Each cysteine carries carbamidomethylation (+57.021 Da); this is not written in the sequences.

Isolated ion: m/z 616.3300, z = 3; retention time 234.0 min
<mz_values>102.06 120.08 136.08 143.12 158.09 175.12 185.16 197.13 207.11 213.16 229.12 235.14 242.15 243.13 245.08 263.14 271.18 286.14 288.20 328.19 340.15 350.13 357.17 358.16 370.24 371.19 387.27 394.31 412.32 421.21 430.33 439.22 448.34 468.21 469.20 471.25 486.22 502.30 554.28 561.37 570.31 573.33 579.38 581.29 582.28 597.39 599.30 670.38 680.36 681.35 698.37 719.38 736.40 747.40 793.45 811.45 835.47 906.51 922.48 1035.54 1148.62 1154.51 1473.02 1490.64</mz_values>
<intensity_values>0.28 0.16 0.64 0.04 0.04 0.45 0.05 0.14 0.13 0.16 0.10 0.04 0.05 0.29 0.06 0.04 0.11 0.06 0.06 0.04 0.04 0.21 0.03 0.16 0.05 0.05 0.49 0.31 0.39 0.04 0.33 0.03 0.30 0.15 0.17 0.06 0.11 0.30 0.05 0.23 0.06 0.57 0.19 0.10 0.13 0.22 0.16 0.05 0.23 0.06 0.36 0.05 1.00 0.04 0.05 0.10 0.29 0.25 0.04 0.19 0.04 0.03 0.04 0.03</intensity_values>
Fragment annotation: Imm-E (102.06); Imm-Y (136.08); y1-17 (158.09); y1 (175.12); int. LV-28 (185.16); int. LV (213.16); int. DL (229.12); int. VY-28 (235.14); b2 (242.15); int. LE (243.13); int. ED (245.08); int. VY (263.14); y2-17 (271.18); int. ADV (286.14); y2 (288.20); int. DLV (328.19); int. LED-18 (340.15); int. YAD (350.13); int. LED (358.16); y3-17 (370.24); b3 (371.19); y3 (387.27); b4-18 (468.21); b4-17 (469.20); int. LEDL (471.25); b4 (486.22); y4 (502.30); y5 (573.33); b5-18 (581.29); b5-17 (582.28); b5 (599.30); a6 (670.38); b6-18 (680.36); b6-17 (681.35); b6 (698.37); y6-17 (719.38); y6 (736.40); b7-18 (793.45); b7 (811.45); y7 (835.47); y8 (906.51); b8-18 (922.48); y9 (1035.54); y10 (1148.62)
Candidates:
1. QLEDLVIEAVYADVLR selected as M+1 (0.90)
Chemical formula: C83H136N20O27 | Theoretical neutral mass: 1844.9884 Da | Explained intensity: 74% | Species: Homo sapiens | Observed mass: 1845.968 Da (M+1 peak)

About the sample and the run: Derived from Homo sapiens. Cells stimulated with interleukin 1-beta, fractionated into cytoplasmic fraction; proteins digested for bottom-up data-dependent LC-MS/MS on a Q Exactive Orbitrap; MaxQuant label-free quantification. Sample details: strain: HUVEC (primary human umbilical vein endothelial cells); material: endothelial cells; treatment: interleukin 1-beta; extract: cytoplasmic fraction; method: Q Exactive, data-dependent acquisition, label-free. Enzyme: trypsin. Spectra were acquired by HCD fragmentation.